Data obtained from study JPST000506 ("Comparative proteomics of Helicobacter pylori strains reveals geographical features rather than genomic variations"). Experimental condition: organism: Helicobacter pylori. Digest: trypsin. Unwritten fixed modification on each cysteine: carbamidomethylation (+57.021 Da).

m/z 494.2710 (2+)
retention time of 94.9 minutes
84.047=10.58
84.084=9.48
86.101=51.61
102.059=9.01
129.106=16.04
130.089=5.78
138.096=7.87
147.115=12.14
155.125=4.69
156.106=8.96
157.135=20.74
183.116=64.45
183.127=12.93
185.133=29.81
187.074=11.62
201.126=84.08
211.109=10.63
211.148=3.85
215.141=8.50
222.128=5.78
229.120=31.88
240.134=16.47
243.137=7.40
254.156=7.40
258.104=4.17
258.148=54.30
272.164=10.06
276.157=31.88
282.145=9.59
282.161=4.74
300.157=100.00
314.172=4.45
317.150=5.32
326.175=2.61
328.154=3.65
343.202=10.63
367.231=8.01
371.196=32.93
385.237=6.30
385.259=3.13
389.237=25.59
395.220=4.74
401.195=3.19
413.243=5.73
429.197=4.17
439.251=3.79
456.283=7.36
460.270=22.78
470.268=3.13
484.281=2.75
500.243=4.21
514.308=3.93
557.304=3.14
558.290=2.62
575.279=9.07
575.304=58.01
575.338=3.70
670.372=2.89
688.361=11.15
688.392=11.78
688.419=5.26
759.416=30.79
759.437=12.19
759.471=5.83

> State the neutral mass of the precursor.
It is 986.527 Da, since (m/z − 1.00728) × 2 gives that value.

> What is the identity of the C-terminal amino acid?
Lysine [K].

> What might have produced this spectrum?
1. EVALDAIEK	0.99

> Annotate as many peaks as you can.
y1 147.115 | int(DA) 187.074 | a2 201.126 | b2-H2O 211.109 | int(IE-CO) 215.141 | y4-NH3++ 222.128 | b2 229.120 | int(IE) 243.137 | y2-H2O 258.148 | a3 272.164 | y2 276.157 | b3-H2O 282.145 | b3 300.157 | int(AIE) 314.172 | int(ALDA) 371.196 | y3 389.237 | b4 413.243 | int(DAIE) 429.197 | y4 460.270 | y5-H2O 557.304 | y5 575.304 | y6-H2O 670.372 | y6 688.392 | y7 759.416

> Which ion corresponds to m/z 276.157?
At m/z 276.157 the ion is y2, which denotes the last 2 residues (EK), charge 1+.